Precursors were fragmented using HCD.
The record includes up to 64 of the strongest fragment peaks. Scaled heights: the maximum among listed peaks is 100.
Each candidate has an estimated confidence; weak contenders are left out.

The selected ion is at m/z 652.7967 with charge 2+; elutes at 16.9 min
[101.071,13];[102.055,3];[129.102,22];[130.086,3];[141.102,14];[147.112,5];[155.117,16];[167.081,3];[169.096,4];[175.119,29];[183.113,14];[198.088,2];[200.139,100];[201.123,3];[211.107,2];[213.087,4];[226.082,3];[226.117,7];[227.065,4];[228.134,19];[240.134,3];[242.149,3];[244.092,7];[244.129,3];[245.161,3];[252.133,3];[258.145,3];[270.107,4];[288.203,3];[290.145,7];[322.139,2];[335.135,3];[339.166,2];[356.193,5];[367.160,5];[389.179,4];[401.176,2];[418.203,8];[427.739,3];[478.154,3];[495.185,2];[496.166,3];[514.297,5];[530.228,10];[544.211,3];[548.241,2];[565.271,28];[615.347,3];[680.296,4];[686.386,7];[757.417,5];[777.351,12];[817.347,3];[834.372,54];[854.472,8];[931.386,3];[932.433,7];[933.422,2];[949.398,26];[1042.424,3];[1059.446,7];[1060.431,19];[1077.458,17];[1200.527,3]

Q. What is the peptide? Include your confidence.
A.
1. NIQDGPDFQDR [0.99]

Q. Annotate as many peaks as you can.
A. 101.07 imm Q, 175.12 y1, 200.14 a2, 211.11 b2-NH3, 213.09 internal PD, 228.13 b2, 242.15 internal IQ, 244.09 internal QD, 270.11 internal DGP, 290.15 y2, 339.17 b3-NH3, 356.19 b3, 389.18 y6^2+, 401.18 y3-NH3, 418.20 y3, 530.23 y9-H2O^2+, 548.24 y4-NH3, 565.27 y4, 680.30 y5, 777.35 y6, 817.35 y7-NH3, 834.37 y7, 931.39 y8-H2O, 949.40 y8, 1059.45 y9-H2O, 1060.43 y9-NH3, 1077.46 y9

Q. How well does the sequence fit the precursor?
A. Theory gives m/z 652.7969; the error is then -0.3 ppm.

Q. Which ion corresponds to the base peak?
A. At m/z 200.139 the ion is a2, which denotes the first 2 residues (NI), charge 1+, minus CO.

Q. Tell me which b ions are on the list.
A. b2 and b3.

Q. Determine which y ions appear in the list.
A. y1, y2, y3, y4, y5, y6, y7, y8 and y9.